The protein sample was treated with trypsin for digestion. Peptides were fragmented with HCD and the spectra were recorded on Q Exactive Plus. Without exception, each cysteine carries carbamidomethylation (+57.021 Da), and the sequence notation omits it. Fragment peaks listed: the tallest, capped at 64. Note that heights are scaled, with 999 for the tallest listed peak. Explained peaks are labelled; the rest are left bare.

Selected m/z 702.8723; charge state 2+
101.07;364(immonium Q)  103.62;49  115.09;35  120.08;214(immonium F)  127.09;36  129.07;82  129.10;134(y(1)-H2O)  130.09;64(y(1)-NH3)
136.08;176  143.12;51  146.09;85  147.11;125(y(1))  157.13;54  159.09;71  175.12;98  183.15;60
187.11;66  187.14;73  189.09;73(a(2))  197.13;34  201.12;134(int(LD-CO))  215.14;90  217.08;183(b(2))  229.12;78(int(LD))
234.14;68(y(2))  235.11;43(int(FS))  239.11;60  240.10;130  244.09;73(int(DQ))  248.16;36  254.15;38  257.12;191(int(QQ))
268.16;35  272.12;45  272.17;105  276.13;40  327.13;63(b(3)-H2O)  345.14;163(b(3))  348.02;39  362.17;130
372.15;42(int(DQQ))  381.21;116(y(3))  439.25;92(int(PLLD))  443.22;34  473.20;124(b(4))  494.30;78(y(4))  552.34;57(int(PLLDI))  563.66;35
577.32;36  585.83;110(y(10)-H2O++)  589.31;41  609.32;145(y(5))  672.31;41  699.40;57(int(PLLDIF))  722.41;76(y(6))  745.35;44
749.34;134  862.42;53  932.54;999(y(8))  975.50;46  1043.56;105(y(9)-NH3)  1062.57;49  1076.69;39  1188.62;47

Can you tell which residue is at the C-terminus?
It is lysine (K).

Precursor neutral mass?
1403.730 Da, calculated as (m/z − 1.00728) × 2.

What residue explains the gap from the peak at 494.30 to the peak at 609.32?
Peak-to-peak difference 115.02; matches aspartate (D), residue mass 115.03.

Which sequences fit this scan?
TDQQPLLDIFSK
Confidence: firm

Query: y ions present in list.
y1, y2, y3, y4, y5, y6 and y8.